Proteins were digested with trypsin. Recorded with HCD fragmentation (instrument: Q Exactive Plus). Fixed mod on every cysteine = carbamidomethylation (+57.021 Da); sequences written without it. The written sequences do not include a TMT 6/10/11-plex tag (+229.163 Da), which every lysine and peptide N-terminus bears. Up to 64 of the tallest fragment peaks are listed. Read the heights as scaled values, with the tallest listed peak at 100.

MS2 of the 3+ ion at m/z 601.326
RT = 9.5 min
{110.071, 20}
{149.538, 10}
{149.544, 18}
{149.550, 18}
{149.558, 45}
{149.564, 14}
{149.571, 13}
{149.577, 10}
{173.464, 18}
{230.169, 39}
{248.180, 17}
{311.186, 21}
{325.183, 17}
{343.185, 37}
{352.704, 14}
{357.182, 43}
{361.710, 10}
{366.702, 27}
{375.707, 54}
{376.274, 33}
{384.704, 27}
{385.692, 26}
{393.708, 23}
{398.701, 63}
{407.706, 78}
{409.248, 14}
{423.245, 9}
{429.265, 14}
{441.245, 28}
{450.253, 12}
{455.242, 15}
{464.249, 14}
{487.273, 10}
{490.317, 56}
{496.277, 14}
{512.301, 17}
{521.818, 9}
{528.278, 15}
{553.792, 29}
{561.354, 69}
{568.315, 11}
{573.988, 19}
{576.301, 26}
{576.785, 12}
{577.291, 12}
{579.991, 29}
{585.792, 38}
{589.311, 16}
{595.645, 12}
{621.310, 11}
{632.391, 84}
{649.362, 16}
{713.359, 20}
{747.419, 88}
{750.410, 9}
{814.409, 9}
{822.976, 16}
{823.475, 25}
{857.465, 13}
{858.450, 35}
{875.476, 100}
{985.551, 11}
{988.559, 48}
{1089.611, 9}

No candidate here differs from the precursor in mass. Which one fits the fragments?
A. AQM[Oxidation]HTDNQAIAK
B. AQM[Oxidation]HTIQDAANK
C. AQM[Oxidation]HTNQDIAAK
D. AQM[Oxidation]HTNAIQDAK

AQM[Oxidation]HTIQDAANK (B). Matching b and y ions: 9 for A, 18 for B, 9 for C and 9 for D.

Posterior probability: 99%
Fragment annotation:
110.071,Imm-H
230.169,cleaved tag
357.182,b4++
376.274,y1
398.701,b5-H2O++
407.706,b5++
429.265,b2
455.242,b6-H2O++
464.249,b6++
490.317,y2
512.301,b3-CH4SO
528.278,b7++
561.354,y3
576.301,b3
576.785,b8-H2O++
577.291,b8-H2O++ isotope
579.991,prec-CH4SO+++
585.792,b8++
595.645,prec-NH3+++
621.310,b9++
632.391,y4
649.362,b4-CH4SO
713.359,b4
747.419,y5
750.410,b5-CH4SO
814.409,b5
857.465,y6-H2O
858.450,y6-NH3
875.476,y6
988.559,y7
1089.611,y8